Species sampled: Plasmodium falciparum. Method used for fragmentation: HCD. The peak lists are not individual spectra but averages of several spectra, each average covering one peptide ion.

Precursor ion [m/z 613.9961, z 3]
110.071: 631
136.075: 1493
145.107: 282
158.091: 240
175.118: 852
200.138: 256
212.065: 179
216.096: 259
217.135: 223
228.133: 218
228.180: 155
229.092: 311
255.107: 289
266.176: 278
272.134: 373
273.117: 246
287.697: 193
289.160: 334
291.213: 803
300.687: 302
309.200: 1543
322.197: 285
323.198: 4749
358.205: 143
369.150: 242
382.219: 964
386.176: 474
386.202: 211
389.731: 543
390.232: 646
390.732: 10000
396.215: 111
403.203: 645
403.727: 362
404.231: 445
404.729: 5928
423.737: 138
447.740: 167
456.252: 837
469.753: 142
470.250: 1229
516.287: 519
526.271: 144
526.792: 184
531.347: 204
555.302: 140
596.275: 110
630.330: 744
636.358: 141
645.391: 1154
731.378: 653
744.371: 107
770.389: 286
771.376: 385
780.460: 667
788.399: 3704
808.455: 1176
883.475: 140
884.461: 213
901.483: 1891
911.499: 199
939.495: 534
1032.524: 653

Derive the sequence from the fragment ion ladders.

Precursor neutral mass is 1838.966 Da (m/z 613.9961, charge state 3+).

y ladder, read from the C-terminal end, beginning with water plus a proton (19.018):
y1 175.118: +156.100 = R
y2 289.160: +114.042 = N
y3 403.203: +114.043 = N
y4 516.287: +113.084 = L/I
y5 630.330: +114.043 = N
y6 731.378: +101.048 = T
y7 788.399: +57.021 = G
y8 901.483: +113.084 = L/I
y9 1032.524: +131.041 = M
The last y ion falls 807.45 short of MH+, which corresponds to a stretch that the mass alone does not identify

b ladder (N-terminus first), start = proton (1.007):
b2 531.347: +530.340 = possibly K(+144.10) + N, after taking off the terminal +144.10
b3 645.391: +114.044 = N
b4 808.455: +163.064 = Y
b5 939.495: +131.040 = M

Combined: <gap 530.340>NYMLGTNLNNR. These steps give only the mass of each gap. L = Leu or Ile.

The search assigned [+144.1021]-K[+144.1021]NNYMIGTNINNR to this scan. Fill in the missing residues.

- [+144.1021]-K[+144.1021]N: calculated 530.342, observed 530.340
Peptide mass: 1838.966 Da (calculated).

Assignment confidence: 99%
Identified fragments: 404.73 -> b4^2, 323.20 -> b3^2, 788.40 -> y7, 901.48 -> y8, 136.08 -> imm Y, 470.25 -> b5^2, 808.46 -> b4, 645.39 -> b3, 175.12 -> y1, 630.33 -> y5, 780.46 -> a4, 731.38 -> y6, 1032.52 -> y9, 403.20 -> y3, 939.50 -> b5, 516.29 -> y4, 386.18 -> y3-NH3, 771.38 -> y7-NH3, 272.13 -> y2-NH3, 289.16 -> y2, 229.09 -> internal NN, 255.11 -> internal GTN-H2O, 770.39 -> y7-H2O, 145.11 -> tag ion, 266.18 -> b2^2, 216.10 -> internal TN, 200.14 -> internal NI-CO, 273.12 -> internal GTN, 158.09 -> y1-NH3, 228.13 -> internal NI, 884.46 -> y8-NH3, 386.20 -> internal IGTN, 531.35 -> b2, 911.50 -> a5, 526.79 -> b6^2, 883.48 -> y8-H2O, 555.30 -> b7^2, 396.22 -> b4-NH3^2